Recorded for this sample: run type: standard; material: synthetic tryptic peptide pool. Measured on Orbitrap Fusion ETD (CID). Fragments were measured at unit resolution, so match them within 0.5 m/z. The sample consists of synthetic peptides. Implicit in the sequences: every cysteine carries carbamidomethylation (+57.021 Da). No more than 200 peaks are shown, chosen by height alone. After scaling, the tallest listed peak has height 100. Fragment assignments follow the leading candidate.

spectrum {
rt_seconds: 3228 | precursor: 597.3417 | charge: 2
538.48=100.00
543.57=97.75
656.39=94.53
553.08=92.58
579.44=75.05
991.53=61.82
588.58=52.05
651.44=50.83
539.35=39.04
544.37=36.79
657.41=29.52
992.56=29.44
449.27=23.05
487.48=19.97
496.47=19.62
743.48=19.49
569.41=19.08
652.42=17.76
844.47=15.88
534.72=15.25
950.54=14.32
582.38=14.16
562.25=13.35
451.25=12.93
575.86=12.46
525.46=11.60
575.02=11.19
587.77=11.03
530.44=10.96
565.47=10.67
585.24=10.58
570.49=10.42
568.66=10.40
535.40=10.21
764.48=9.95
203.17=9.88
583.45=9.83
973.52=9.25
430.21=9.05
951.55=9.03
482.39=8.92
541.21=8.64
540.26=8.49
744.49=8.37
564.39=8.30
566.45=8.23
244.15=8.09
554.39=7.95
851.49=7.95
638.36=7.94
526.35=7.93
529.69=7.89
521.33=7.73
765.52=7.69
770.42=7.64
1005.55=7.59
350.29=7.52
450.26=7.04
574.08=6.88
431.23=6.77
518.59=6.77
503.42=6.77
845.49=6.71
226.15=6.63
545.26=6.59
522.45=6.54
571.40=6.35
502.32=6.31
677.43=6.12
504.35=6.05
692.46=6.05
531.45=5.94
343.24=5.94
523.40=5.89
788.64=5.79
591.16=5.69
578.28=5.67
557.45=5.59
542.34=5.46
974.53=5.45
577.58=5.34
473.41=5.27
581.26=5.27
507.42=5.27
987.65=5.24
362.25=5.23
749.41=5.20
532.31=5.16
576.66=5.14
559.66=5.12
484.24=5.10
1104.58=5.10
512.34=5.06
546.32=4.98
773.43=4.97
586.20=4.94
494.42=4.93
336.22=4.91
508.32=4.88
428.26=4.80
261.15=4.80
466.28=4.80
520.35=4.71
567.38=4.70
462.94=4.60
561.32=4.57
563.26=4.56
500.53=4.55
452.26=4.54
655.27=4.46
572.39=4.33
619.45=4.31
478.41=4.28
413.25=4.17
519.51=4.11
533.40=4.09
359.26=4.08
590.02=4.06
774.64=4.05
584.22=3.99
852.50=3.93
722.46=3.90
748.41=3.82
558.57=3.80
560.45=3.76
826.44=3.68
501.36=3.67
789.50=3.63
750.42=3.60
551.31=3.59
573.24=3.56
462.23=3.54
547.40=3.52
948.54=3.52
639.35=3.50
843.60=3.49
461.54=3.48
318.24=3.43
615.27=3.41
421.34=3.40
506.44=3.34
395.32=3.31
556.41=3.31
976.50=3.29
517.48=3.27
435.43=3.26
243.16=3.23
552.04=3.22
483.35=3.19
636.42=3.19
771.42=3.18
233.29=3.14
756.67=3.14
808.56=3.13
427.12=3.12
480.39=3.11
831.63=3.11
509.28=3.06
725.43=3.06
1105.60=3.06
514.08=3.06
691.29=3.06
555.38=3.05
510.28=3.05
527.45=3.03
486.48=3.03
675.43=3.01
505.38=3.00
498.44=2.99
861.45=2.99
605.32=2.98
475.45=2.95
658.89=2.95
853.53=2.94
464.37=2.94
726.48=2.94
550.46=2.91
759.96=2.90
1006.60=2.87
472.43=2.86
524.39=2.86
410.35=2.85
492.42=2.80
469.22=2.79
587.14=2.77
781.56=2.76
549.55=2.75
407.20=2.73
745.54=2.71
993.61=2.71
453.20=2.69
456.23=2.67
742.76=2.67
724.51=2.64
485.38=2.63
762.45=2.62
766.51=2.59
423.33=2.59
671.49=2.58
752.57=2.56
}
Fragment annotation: y2 203.17; y3 350.29; y4 451.25; y5 538.48; y6 651.44; y7 764.48; y8 851.49; y9 950.54; b2 244.15; b3 343.24; b4 430.21; b6 656.39; b7 743.48; b8 844.47; b9 991.53; b9^2 496.47; b10^2 553.08; b2-H2O 226.15; b4-NH3 413.25; b6-H2O 638.36; b7-H2O 725.43; b8-H2O 826.44; b9-H2O 973.52; parent-H2O^2 588.58; y4 13C 452.26; y5 13C 539.35; y6 13C 652.42; b6 13C 657.41; b7 13C 744.49; b8 13C 845.49; y8 13C 852.50; y9 13C 951.55; b9 13C 992.56
Candidate sequences:
- DKVSILSTFLA (99%)
Modified residues: none; Molecular formula: C55H92N12O17; Precursor mass error: -1.2 ppm; Matched intensity: 42%; Backbone bonds with an ion: 9 of 10; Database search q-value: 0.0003; Specificity: one end was not made by the enzyme